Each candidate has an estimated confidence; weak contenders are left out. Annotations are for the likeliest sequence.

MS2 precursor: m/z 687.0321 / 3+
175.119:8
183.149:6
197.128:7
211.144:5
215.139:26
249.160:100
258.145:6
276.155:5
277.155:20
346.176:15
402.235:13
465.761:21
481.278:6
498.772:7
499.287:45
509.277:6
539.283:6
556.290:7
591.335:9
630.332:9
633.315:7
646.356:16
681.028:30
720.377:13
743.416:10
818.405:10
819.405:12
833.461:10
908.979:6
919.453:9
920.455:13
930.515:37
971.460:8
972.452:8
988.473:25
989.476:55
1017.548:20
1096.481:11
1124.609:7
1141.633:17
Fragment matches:
276.16 → y2
591.34 → y5
720.38 → y6
833.46 → y7
930.52 → y8
465.76 → y8 2+
1017.55 → y9
509.28 → y9 2+
908.98 → y16 2+
258.15 → y2-H2O
539.28 → b5-H2O
556.29 → b10-H2O 2+
215.14 → a2
681.03 → parent-H2O 3+
Match: EIKDAKEQ(+0.98)VSPLETTLEK (85%)
Calculated monoisotopic mass: 2058.0732 Da
Matched intensity: 31%
Bonds covered: 7 of 17
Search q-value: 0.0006
Observed mass: 2058.074 Da
Order not shown by the fragments: E1-I2, K3-V9, T14-L16, E17-K18

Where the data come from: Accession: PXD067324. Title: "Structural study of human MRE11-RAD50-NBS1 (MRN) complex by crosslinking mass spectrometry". Species sampled: Homo sapiens. The peptides come from proteins digested with trypsin. Instrument | Orbitrap Exploris 480. Charge deconvolution was applied to those fragments whose charge was readable.